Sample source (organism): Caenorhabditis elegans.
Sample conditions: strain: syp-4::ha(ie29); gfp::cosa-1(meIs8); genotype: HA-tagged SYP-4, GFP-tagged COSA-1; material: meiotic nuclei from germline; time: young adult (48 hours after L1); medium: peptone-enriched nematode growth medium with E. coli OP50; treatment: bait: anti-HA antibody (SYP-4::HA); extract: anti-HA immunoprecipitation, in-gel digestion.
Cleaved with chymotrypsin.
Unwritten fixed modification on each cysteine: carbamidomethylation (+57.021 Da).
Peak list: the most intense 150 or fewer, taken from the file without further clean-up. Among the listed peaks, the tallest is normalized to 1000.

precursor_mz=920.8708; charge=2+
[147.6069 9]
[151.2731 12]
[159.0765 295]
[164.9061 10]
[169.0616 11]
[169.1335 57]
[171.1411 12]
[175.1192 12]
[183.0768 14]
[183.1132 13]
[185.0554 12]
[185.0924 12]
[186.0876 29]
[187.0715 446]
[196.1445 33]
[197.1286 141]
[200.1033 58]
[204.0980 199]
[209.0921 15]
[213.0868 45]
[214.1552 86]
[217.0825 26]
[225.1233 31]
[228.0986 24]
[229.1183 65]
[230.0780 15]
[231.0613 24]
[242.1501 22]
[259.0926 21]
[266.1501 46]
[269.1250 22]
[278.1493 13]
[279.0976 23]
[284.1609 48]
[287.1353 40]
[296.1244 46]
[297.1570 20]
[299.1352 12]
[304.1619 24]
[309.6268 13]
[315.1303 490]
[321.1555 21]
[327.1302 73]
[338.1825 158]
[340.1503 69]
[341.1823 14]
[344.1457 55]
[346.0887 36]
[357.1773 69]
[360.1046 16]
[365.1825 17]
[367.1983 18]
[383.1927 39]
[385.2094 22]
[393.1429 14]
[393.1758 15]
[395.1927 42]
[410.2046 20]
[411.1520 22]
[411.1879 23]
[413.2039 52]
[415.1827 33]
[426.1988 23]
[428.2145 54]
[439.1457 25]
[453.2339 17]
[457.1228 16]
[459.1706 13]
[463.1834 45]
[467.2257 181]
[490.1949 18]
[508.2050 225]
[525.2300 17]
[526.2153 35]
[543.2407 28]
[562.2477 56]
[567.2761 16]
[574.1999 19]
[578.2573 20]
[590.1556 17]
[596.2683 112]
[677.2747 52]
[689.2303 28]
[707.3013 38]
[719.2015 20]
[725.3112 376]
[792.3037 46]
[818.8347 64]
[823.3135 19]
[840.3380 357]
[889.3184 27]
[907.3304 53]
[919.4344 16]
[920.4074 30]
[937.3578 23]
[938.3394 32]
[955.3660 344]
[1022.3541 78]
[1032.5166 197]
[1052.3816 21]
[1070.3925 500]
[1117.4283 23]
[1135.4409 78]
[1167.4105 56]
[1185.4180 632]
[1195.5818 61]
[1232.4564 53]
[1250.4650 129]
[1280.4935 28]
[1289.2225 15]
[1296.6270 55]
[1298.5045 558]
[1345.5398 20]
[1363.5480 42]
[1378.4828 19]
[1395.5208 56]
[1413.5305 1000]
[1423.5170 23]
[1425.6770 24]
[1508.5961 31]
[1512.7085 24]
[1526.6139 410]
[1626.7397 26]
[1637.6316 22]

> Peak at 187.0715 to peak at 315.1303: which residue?
Observed difference: 128.0588. Matching residue: glutamine (Q). Residue mass: 128.0586.

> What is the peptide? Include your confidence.
DAQIDLDDDDEEERY 99%

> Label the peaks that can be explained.
159.0765,a2
169.0616,b2-18
187.0715,b2
200.1033,internal AQ
214.1552,internal QI-28
229.1183,internal ID
231.0613,internal DD
242.1501,internal QI
259.0926,internal EE
287.1353,a3
315.1303,b3
321.1555,y2-17
338.1825,y2
344.1457,internal DLD
346.0887,internal DDD
357.1773,internal QID
360.1046,internal DDE
410.2046,b4-18
411.1879,b4-17
428.2145,b4
459.1706,internal DLDD
467.2257,y3
525.2300,b5-18
526.2153,b5-17
543.2407,b5
578.2573,y4-18
596.2683,y4
707.3013,y5-18
725.3112,y5
818.8347,y13-18^2+
823.3135,y6-17
840.3380,y6
937.3578,y7-18
938.3394,y7-17
955.3660,y7
1052.3816,y8-18
1070.3925,y8
1167.4105,y9-18
1185.4180,y9
1280.4935,y10-18
1298.5045,y10
1395.5208,y11-18
1413.5305,y11
1508.5961,y12-18
1526.6139,y12

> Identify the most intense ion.
m/z 1413.5305 is identified as y11, representing the last 11 residues (DLDDDDEEERY), charge 1+.